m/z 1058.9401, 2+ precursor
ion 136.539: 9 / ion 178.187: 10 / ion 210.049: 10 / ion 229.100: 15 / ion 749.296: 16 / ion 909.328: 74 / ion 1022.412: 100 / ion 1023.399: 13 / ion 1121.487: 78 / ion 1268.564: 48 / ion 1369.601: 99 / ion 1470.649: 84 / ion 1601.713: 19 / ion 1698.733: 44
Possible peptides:
- SSDEPMTTFVLC(+57.02)NEC(+57.02)GNR: very strong
Modified residues: carbamidomethylation on C12 and carbamidomethylation on C15 | Elemental formula: C84H133N25O33S3 | Share of listed intensity explained: 93% | Backbone bonds with an ion: 9 of 17 | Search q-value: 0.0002 | Precursor neutral mass: 2115.866 Da
Peaks accounted for:
229.100  int. PM
749.296  y(6)
909.328  y(7)
1022.412  y(8)
1121.487  y(9)
1268.564  y(10)
1369.601  y(11)
1470.649  y(12)
1601.713  y(13)
1698.733  y(14)

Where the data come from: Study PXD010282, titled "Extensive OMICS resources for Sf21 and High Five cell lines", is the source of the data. The study covers Spodoptera frugiperda and Trichoplusia ni. The sample: strain: High Five; material: cells; extract: tryptic peptides, high pH reversed-phase prefractionated; method: MaxQuant Andromeda peak list, HCD FTMS. Digest: trypsin. Fragment m/z values are singly charged equivalents where a charge could be assigned, and as recorded otherwise.